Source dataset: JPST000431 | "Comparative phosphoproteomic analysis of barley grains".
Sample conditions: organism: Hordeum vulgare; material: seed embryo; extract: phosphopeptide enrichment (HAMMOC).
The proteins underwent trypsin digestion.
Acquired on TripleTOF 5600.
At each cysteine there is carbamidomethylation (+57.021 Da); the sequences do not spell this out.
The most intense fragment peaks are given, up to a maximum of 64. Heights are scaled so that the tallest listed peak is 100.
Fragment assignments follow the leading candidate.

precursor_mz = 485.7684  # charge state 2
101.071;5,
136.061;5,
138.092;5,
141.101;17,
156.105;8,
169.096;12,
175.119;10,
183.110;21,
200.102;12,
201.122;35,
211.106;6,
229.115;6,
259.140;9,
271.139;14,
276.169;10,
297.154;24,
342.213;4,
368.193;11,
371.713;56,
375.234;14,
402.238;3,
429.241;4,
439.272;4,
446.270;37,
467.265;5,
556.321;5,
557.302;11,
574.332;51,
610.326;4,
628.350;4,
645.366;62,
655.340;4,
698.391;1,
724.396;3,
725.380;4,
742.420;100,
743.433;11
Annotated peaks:
101.071,imm(Q)
141.101,int. PA-CO
169.096,int. PA
175.119,y1+
200.102,int. AQ
201.122,a2+
211.106,b2-H2O+
229.115,b2+
259.140,y2-NH3+
271.139,int. AQA
276.169,y2+
297.154,int. PAQ
368.193,int. PAQA
371.713,y7++
375.234,y3+
429.241,y4-NH3+
446.270,y4+
556.321,y5-H2O+
557.302,y5-NH3+
574.332,y5+
645.366,y6+
742.420,y7+
Best match: EVPAQAVTR - firm, 99%
Molecular formula: C41H71N13O14
Calculated monoisotopic mass: 969.5243 Da
Intensity explained: 86%
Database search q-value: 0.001
Neutral mass: 969.522 Da
Residues the ladder does not order: E1-V2